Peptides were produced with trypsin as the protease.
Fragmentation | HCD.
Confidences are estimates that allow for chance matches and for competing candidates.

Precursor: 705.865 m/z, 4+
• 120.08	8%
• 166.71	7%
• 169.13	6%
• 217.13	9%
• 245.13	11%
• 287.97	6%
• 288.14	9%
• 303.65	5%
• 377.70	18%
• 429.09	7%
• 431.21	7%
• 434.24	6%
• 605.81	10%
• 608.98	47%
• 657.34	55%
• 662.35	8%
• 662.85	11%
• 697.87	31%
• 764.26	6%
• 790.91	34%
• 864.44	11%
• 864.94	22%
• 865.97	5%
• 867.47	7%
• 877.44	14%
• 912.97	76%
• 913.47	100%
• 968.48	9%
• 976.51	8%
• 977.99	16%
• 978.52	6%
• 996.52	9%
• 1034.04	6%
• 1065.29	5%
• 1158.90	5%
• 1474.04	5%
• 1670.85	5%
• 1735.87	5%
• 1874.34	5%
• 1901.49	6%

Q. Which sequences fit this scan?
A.
- [+43.0058]-LMLAAGGPLEPFWALYAVHNQSHVR (confidence 0.99)

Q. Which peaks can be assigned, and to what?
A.
y7 877.44
y8 976.51
y10^2+ 605.81
y11^2+ 662.35
y12^2+ 697.87
y13^2+ 790.91
y14^2+ 864.44
y15^2+ 912.97
y15^3+ 608.98
b2 288.14
b7 657.34
b9 867.47
b10 996.52
y16-H2O^2+ 968.48
internal-PF-CO 217.13
internal-PF 245.13
internal-PFW 431.21
imm F 120.08
y11^2+ iso1 662.85
y14^2+ iso1 864.94
y15^2+ iso1 913.47

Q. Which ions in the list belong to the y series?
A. y7, y8, y10, y11, y12, y13, y14 and y15.

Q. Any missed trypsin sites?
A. No missed sites.

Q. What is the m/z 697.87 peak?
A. It is y12^2+ at m/z 697.87: the last 12 residues (ALYAVHNQSHVR), charge 2+.

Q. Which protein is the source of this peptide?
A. Sulfite oxidase, mitochondrial (SUOX, P51687), residues 125 to 149.